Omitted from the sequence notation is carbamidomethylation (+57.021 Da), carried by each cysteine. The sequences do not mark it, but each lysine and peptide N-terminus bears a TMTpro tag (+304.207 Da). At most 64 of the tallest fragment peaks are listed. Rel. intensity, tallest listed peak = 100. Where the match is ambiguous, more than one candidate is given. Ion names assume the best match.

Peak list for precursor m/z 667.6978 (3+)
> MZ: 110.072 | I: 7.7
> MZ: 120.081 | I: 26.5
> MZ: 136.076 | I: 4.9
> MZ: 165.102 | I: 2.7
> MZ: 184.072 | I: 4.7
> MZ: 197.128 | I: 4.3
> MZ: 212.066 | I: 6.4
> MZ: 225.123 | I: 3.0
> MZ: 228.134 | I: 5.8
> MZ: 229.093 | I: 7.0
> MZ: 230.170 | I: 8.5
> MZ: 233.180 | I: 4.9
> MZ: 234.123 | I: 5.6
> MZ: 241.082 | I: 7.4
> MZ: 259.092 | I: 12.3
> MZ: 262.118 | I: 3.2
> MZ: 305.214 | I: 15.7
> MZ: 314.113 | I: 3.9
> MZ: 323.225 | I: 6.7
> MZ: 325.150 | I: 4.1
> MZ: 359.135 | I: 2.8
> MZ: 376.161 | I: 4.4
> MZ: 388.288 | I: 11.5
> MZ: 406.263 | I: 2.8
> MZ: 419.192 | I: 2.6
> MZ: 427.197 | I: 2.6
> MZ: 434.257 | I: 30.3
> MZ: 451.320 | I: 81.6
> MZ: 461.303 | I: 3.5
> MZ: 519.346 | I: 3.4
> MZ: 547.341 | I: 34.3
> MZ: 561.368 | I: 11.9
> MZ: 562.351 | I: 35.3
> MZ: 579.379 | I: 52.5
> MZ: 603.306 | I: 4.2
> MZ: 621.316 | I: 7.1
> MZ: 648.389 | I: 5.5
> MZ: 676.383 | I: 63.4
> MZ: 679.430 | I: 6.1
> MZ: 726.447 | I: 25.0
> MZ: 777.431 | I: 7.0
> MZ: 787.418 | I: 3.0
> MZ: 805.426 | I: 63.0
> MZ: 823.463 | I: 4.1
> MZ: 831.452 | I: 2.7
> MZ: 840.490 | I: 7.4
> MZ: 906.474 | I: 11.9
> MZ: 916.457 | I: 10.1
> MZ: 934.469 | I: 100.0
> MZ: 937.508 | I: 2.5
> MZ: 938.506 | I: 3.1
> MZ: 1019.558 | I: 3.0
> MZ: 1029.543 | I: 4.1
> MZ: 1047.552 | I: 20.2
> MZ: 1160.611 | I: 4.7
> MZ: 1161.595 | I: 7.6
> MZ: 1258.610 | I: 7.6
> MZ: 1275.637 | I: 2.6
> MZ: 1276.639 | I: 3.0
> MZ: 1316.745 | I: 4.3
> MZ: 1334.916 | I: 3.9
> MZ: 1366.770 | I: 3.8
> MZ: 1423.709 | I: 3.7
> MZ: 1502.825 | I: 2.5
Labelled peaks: 451.32 (y1 +K), 579.38 (y2 +Q), 726.45 (y3 +F), 840.49 (y4 +N), 434.26 (b1 +E), 547.34 (b2 +L), 676.38 (b3 +E), 805.43 (b4 +E), 934.47 (b5 +E), 1047.55 (b6 +L), 1161.60 (b7 +N), 1275.64 (b8 +N), 561.37 (y2-H2O), 562.35 (y2-NH3), 823.46 (y4-NH3), 937.51 (y5-NH3), 787.42 (b4-H2O), 916.46 (b5-H2O), 1029.54 (b6-H2O), 1258.61 (b8-NH3), 406.26 (a1), 519.35 (a2), 648.39 (a3), 777.43 (a4), 906.47 (a5), 1019.56 (a6), 228.13 (LN internal), 229.09 (NN internal), 234.12 (NF-CO internal), 241.08 (EE-H2O internal), 259.09 (EE internal), 262.12 (NF internal), 376.16 (NNF internal), 120.08 (immonium F), 305.21 (cleaved tag), 1276.64 (b8 isotope)
Putative peptide: ELEEELNNFQK
Reliability: 0.99
Lower-ranked matches: nothing close
Mods: only the fixed ones
Chemical formula: C76[13C]14H143N17[15N]4O29
Protein: Septin (SEPT11, A0A9F2NBT4)
Protein's organism: Python bivittatus
Measured neutral mass: 2000.072 Da

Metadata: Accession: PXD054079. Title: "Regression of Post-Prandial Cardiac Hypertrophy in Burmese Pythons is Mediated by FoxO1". Derived from Python bivittatus. The sample: material: heart ventricle tissue; mixed: pooled feeding timepoints (TMT multiplex). Digestion protease: trypsin. The instrument used was Q Exactive HF-X. Fragment peaks have been charge-reduced to 1+ wherever their charge could be determined.